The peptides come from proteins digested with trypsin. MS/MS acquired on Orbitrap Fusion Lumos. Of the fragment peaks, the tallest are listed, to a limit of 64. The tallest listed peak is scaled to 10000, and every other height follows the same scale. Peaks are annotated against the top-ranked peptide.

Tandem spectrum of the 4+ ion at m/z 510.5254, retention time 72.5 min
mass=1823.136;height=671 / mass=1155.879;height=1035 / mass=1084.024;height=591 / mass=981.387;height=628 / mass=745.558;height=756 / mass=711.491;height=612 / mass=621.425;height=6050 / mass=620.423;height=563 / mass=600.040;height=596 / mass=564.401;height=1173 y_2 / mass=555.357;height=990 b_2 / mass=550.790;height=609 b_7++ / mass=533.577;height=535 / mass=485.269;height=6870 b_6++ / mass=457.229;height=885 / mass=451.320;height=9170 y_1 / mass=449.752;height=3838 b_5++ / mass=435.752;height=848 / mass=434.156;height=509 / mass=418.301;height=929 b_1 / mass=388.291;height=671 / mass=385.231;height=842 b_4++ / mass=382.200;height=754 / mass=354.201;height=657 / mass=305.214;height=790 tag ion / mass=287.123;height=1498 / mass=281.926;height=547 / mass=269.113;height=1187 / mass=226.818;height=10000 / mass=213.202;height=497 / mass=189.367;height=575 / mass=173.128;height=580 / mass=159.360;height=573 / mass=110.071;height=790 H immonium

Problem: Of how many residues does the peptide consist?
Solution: 12 residues.

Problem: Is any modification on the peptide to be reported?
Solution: Yes. Reportable: a TMTpro tag on the N-terminus and a TMTpro tag on K12.

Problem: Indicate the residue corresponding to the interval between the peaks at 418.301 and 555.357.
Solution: gap=137.056; residue=histidine (H); residue mass=137.059

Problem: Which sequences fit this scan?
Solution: [TMTpro]-LHVDEAMMDEIK[TMTpro]
Match confidence: secure

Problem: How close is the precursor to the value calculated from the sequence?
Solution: Compared with the calculated m/z (510.5254), the error amounts to 0.0 ppm.